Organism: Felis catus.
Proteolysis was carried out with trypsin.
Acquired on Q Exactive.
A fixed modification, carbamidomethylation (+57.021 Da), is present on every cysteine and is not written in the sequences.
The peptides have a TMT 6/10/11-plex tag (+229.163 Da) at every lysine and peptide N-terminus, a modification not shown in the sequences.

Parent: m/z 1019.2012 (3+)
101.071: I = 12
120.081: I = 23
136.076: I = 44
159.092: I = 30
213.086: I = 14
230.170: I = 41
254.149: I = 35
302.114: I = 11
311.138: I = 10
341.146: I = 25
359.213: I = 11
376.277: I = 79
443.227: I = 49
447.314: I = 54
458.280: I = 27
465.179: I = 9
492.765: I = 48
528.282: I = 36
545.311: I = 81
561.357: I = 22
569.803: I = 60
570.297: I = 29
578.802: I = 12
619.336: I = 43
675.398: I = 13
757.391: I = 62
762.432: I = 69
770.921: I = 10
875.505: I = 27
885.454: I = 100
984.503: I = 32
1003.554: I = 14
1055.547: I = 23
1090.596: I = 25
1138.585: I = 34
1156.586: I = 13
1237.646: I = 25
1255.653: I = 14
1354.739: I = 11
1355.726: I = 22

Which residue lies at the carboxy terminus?
Lysine, symbol K.

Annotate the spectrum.
immonium Q	101.071
immonium F	120.081
immonium Y	136.076
immonium W	159.092
internal PD	213.086
cleaved tag	230.170
internal WD	302.114
internal YF	311.138
internal PDQ	341.146
b1	359.213
y1	376.277
internal QLSN	443.227
y2	447.314
b2	458.280
internal WDY	465.179
b3	545.311
y3	561.357
y9(2+)	619.336
y4	675.398
b5	757.391
y5	762.432
y6	875.505
b6	885.454
b7	984.503
y7	1003.554
b8	1055.547
y8	1090.596
b9-H2O	1138.585
b9	1156.586
b10-H2O	1237.646
b10	1255.653
b11	1354.739

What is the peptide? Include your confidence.
  EVSPDQVATVVWDYFSQLSNNAK, 99%

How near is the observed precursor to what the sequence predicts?
The calculated value is m/z 1019.1974, and the resulting error is +3.7 ppm.

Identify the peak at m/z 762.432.
Ion y5 is the peak at m/z 762.432: the last 5 residues (SNNAK), charge 1+.

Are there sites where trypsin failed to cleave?
No, none.